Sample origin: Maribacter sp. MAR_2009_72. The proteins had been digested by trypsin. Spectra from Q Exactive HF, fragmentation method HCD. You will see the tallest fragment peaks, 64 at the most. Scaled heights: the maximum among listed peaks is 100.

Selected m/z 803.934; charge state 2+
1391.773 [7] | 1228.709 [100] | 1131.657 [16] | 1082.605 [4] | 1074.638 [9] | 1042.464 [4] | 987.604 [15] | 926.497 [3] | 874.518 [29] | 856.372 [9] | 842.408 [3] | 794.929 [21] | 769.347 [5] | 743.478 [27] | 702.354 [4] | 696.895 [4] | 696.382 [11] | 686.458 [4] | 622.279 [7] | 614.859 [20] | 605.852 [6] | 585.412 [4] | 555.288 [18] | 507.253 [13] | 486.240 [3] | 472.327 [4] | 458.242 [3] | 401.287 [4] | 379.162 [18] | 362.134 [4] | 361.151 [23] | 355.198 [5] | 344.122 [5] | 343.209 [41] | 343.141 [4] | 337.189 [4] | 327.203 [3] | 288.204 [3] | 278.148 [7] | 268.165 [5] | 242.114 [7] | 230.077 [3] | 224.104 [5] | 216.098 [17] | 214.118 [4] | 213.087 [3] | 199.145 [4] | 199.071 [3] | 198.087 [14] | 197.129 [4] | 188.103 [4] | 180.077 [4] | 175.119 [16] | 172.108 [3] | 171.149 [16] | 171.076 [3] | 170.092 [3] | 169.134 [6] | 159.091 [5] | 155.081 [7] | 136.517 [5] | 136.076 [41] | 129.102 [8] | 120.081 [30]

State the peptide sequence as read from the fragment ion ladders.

Given a precursor m/z of 803.934 and a charge of 2+, the neutral mass equals 1605.853 Da.

From a start of water plus a proton (19.018), the y ions read from the C-terminal end:
y1 175.119: +156.101 = R
y2 288.204: +113.085 = L/I
y3 401.287: +113.083 = L/I
y4 472.327: +71.040 = A
y5 585.412: +113.085 = L/I
y6 686.458: +101.046 = T
y7 743.478: +57.020 = G
y8 874.518: +131.040 = M
y9 987.604: +113.086 = L/I
y10 1074.638: +87.034 = S
y11 1131.657: +57.019 = G
y12 1228.709: +97.052 = P
y13 1391.773: +163.064 = Y
Going from the last y ion to the whole peptide (MH+): 215.09 = a gap that could be N + T, or Q + S

b ladder from the N-terminus, baseline proton = 1.007:
b2 216.098: +215.091 = a gap that could be N + T, or Q + S
b3 379.162: +163.064 = Y

Result: [gap 215.091]YPGSLMGTLALLR, incomplete where a mass is shown. Mass does not tell L from I, so L stands for either.

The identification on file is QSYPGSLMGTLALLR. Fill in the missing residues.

215.091 Da is QS, whose residues add up to 215.091.
The peptide's calculated mass is 1605.855 Da.

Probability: 99%
What each peak is: immonium Y at 136.076, int(PG) at 155.081, y1 at 175.119, a2 at 188.103, b2-H2O at 198.087, b2-NH3 at 199.071, b2 at 216.098, int(PGS-H2O) at 224.104, int(PGS) at 242.114, y2 at 288.204, int(PGSL) at 355.198, b3-H2O at 361.151, b3-NH3 at 362.134, b3 at 379.162, y3 at 401.287, y4 at 472.327, int(PGSLM) at 486.240, y5 at 585.412, y12-H2O 2+ at 605.852, y12 2+ at 614.859, y6 at 686.458, y7 at 743.478, prec-H2O 2+ at 794.929, y8 at 874.518, y9 at 987.604, y10 at 1074.638, y11 at 1131.657, y12 at 1228.709, y13 at 1391.773